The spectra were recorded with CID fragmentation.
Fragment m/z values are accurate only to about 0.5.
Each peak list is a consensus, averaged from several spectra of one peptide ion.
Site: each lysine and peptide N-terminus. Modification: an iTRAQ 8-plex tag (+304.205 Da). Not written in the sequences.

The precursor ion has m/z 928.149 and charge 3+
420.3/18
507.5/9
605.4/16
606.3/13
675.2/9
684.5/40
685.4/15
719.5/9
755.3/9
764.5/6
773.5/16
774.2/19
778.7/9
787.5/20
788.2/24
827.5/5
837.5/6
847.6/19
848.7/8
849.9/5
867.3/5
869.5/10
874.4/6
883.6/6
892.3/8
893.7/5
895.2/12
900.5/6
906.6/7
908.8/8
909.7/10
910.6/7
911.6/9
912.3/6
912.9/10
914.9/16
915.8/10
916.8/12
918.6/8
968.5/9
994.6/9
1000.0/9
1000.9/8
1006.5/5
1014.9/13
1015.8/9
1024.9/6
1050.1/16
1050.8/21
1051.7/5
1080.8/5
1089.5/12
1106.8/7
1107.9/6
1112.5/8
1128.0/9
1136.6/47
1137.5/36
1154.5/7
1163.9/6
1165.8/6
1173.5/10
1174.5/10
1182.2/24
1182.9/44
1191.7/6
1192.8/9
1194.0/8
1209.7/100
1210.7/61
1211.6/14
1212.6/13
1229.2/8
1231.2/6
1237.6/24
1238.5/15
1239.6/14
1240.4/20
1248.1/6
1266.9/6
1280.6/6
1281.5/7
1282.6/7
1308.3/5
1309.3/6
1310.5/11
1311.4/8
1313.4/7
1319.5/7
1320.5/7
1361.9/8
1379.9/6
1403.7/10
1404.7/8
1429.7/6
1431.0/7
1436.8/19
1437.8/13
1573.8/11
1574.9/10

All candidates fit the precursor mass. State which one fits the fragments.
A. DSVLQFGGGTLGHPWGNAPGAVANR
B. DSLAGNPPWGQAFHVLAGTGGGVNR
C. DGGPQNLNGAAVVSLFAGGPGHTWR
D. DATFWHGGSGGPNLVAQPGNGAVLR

The answer is A, DSVLQFGGGTLGHPWGNAPGAVANR. Looking at matched b and y ions, we get 29 for A, 10 for B, 4 for C and 8 for D.

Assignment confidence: 99%
Annotated peaks: y7 684.5 | y9 869.5 | y11 1112.5 | y12 1209.7 | y12²⁺ 605.4 | y14 1403.7 | y19²⁺ 895.2 | y20²⁺ 968.5 | y24²⁺ 1182.2 | b1 420.3 | b4 719.5 | b5 847.6 | b6 994.6 | b7 1051.7 | b9 1165.8 | b11 1379.9 | b12 1436.8 | b13 1573.8 | b13²⁺ 787.5 | b17²⁺ 1014.9 | b18²⁺ 1050.1 | b13-H2O²⁺ 778.7 | y22²⁺ or b19-H2O²⁺ 1089.5 | y7 M+1 685.4 | b5 M+1 848.7 | y12 M+1 1210.7 | y14 M+1 1404.7 | b12 M+1 1437.8 | b13 M+1 1574.9